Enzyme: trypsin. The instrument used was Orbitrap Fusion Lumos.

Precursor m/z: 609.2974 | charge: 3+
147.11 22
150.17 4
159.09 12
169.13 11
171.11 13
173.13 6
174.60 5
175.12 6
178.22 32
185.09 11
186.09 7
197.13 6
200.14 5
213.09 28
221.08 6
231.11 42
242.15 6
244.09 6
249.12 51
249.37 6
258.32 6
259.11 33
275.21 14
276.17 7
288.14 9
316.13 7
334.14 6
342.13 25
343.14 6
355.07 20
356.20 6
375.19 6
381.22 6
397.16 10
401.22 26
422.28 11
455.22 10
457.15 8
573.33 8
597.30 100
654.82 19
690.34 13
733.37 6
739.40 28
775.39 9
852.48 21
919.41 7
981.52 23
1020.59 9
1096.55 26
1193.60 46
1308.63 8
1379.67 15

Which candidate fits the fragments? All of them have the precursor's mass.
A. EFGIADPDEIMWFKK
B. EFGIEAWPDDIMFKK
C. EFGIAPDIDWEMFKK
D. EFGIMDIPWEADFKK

Candidate A.

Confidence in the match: 0.99
Labelled peaks:
- y1, 147.11
- immonium W, 159.09
- int(GI), 171.11
- int(DP-CO), 185.09
- int(DP), 213.09
- int(GIA), 242.15
- a2, 249.12
- b2-H2O, 259.11
- y2, 275.21
- int(FK), 276.17
- b3-H2O, 316.13
- b3, 334.14
- int(PDE), 342.13
- y3, 422.28
- int(PDEI), 455.22
- int(DPDE), 457.15
- y9^2+, 597.30
- y10^2+, 654.82
- y11^2+, 690.34
- y5, 739.40
- y13^2+, 775.39
- y6, 852.48
- y7, 981.52
- y8, 1096.55
- y9, 1193.60
- y10, 1308.63
- y11, 1379.67